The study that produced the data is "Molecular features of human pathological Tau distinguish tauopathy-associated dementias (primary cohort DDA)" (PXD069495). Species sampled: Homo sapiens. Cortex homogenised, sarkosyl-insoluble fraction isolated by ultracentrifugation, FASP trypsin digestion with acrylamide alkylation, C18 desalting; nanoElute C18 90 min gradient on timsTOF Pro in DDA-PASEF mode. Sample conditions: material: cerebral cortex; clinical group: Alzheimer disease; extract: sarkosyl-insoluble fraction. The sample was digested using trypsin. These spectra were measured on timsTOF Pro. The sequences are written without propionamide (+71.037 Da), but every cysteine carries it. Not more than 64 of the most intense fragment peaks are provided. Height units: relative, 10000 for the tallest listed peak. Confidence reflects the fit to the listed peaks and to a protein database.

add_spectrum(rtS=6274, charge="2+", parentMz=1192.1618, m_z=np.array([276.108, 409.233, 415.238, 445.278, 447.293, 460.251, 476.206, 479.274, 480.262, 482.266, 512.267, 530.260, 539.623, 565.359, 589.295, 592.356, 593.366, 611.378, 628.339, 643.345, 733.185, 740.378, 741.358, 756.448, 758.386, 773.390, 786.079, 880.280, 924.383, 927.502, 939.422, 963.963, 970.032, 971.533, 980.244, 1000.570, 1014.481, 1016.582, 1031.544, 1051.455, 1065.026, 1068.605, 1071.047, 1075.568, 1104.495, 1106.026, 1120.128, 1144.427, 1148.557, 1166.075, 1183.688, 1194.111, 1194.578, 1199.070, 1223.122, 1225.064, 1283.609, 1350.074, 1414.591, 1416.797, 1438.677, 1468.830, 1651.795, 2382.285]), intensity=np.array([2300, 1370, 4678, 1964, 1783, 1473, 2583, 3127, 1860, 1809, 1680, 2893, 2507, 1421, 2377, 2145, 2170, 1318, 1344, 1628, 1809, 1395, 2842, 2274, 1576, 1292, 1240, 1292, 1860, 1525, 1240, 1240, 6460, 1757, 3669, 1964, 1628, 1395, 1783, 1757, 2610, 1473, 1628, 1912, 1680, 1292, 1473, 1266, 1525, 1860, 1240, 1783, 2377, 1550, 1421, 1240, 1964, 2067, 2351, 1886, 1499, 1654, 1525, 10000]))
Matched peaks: 530.260 y5 | 643.345 y6 | 1068.605 y10 | 970.032 y18(2+) | 445.278 b4 | 592.356 b5 | 1016.582 b9
Top candidate: FALIFPDLVEGLVLVNIDPNGK, 90%
Chemical formula: C113H179N25O31 | Theoretical neutral mass: 2382.3199 Da | Precursor mass error: -4.5 ppm | Backbone bonds with an ion: 6 of 21 | Order not shown by the fragments: F1-I4, P6-V9, E10-L12, V13-N16, D18-K22